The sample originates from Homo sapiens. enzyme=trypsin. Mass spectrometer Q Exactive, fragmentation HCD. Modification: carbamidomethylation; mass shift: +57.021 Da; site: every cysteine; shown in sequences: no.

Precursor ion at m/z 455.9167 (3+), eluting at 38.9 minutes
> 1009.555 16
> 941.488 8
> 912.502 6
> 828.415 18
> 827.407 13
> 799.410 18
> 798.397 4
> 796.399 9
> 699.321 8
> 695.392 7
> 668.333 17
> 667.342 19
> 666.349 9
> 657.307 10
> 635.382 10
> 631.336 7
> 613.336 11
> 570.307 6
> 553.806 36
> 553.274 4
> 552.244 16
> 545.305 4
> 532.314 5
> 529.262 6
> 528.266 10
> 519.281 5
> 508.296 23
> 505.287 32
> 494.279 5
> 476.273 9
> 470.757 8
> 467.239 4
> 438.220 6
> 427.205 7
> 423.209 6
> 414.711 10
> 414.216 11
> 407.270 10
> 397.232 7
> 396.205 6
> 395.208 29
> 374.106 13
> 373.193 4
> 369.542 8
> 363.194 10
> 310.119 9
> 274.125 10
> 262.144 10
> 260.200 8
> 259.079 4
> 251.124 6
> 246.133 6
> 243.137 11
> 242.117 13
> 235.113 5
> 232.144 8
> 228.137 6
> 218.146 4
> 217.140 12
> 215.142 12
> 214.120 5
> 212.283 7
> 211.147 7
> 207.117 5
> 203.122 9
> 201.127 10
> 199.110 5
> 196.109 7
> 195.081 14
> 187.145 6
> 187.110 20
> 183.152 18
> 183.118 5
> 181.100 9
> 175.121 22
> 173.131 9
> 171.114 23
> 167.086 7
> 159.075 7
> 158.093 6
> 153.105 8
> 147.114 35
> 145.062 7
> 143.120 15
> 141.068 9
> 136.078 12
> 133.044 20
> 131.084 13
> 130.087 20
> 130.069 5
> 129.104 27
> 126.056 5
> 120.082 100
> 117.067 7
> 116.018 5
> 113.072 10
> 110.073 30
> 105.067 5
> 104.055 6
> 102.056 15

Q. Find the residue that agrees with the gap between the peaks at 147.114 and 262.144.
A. Gap 115.030: aspartate (D), residue mass 115.027.

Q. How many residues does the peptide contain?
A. 12 residues long.

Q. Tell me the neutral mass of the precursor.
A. Applying (m/z − 1.00728) × 3 yields 1364.728 Da.

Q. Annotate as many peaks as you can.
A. imm. H (110.073), y1-18 (129.104), y1-17 (130.087), a2 (131.084), b2-18 (141.068), y1 (147.114), b2 (159.075), b3-18 (242.117), y2 (262.144), y3 (363.194), y9^3 (369.542), y4 (476.273), internal PPIW (494.279), y8^2 (505.287), y9-17^2 (545.305), y9^2 (553.806), y5 (613.336), internal PPIWH (631.336), y6 (799.410), y7 (912.502), y8 (1009.555)

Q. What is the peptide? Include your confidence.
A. GTTPPIWHLTDK
Match probability: 99%